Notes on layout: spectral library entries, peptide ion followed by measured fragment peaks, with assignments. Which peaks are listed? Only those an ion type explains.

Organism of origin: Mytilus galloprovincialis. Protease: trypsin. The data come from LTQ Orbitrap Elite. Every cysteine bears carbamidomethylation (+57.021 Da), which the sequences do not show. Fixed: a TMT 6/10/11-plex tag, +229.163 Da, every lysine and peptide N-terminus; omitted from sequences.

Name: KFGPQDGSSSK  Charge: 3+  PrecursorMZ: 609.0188
230.170  100 whole tag
376.274  18 y1
463.305  9 y2
550.340  16 y3
559.433  10 a1
587.425  20 b1
637.372  18 y4
694.392  74 y5
734.490  15 b2
809.419  40 y6
937.474  12 y7
1034.521  17 y8
1091.543  21 y9
1238.609  28 y10
How sure: 99%